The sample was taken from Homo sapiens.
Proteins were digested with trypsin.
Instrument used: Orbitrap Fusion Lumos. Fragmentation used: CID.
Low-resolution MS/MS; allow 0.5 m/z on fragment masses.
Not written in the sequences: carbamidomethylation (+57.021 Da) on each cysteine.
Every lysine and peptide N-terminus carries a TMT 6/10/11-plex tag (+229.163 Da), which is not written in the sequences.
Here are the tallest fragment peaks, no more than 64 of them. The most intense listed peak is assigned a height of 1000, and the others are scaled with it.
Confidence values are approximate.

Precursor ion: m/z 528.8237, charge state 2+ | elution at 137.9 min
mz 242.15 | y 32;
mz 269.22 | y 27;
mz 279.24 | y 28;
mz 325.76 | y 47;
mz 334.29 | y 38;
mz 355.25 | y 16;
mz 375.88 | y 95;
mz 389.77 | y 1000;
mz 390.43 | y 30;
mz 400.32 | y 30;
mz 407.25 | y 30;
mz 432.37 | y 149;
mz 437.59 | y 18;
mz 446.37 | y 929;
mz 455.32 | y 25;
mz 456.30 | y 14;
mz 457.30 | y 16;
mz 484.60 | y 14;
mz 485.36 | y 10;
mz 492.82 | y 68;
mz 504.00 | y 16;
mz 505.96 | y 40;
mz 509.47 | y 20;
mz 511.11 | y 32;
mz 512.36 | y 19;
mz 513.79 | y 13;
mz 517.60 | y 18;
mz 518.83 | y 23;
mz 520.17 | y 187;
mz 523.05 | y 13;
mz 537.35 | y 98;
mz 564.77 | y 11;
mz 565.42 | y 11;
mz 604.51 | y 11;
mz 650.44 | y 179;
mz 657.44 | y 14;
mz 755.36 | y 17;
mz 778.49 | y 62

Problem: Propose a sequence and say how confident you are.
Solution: AVHLQLF (secure)

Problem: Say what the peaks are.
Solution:
y2: 279.24
b4(2+): 325.76
b5(2+): 389.77
b2: 400.32
y3: 407.25
b6(2+): 446.37
b3: 537.35
b4: 650.44
b5: 778.49

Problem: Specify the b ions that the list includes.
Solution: b2, b3, b4, b5 and b6.

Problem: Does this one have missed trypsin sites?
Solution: Zero.